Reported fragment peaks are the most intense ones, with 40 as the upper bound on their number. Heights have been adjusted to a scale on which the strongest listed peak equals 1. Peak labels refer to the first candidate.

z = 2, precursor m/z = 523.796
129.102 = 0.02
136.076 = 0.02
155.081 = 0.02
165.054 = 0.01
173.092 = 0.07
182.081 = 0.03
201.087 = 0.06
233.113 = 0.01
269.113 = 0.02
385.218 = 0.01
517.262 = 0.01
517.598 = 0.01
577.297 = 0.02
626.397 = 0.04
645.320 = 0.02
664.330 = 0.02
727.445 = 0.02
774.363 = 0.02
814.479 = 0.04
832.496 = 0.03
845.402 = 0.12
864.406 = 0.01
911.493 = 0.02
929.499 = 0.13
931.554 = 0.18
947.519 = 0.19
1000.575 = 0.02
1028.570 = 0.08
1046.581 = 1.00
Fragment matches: y(2)+ = 233.11; b(3)+ = 385.22; b(5)+ = 626.40; b(6)+ = 727.45; b(7)+ = 814.48; b(8)-H2O+ = 911.49; b(8)+ = 929.50; y(8)+ = 931.55; parent+ = 1046.58
Possible peptides:
* DLRIKTSDV (secure)
Modifications: none
Monoisotopic mass: 1045.5768 Da
Explained intensity: 64%
Cleavages seen: 6 of 8
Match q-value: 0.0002
Protein's organism: Homo sapiens
Measured neutral mass: 1045.577 Da
Another precursor seems to contribute: AEAEKTFSY (2+, m/z 523.25): y(1)+ = 182.08; b(2)+ = 201.09; y(2)+ = 269.11; y(5)+ = 645.32; y(6)+ = 774.36; y(7)+ = 845.40; b(8)+ = 864.41

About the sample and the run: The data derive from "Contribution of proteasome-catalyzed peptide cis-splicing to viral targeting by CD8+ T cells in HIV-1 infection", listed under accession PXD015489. Taxonomy: Homo sapiens. Sample conditions: strain: C8166; material: T cell line cells; treatment: HIV-1 IIIB infection; extract: HLA class I-bound peptides (W6/32 immunoprecipitation). Peptides analyzed as is, no protease digest. The instrument used was Orbitrap Fusion Lumos.